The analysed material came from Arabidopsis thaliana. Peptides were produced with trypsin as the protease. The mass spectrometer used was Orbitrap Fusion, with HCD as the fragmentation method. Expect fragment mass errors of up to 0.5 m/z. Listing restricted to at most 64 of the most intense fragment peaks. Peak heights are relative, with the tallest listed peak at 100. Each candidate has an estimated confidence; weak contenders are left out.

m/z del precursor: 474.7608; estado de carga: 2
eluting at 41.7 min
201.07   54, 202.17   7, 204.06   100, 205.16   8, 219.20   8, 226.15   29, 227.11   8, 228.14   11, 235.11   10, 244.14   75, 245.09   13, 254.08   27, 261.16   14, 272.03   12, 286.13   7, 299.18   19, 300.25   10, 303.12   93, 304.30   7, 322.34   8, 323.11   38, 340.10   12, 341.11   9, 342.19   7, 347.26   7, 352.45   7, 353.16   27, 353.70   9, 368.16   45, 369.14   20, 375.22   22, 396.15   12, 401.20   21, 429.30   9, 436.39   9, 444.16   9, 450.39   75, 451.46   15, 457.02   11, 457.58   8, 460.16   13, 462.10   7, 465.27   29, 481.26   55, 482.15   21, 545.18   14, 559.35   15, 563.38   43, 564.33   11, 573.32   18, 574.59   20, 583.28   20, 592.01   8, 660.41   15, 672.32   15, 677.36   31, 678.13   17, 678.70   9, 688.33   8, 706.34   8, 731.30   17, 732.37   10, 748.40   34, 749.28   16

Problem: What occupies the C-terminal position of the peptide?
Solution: K, that is, lysine.

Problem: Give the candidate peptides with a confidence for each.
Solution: {"EAANLFVGK": "secure"}

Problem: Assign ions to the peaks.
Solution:
204.06 → y2
303.12 → y3
450.39 → y4
563.38 → y5
677.36 → y6
748.40 → y7
201.07 → b2
272.03 → b3
286.13 → y3-17
254.08 → b3-18
368.16 → b4-18
481.26 → b5-18
244.14 → a3
451.46 → y4 13C
564.33 → y5 13C
749.28 → y7 13C

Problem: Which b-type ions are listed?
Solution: b2 and b3.

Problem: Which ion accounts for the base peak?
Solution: The signal at m/z 204.06 is annotated y2: the last 2 residues (GK), charge 1+.

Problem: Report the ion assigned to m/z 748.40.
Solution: m/z 748.40 is identified as y7, representing the last 7 residues (ANLFVGK), charge 1+.

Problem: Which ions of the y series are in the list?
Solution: y2, y3, y4, y5, y6 and y7.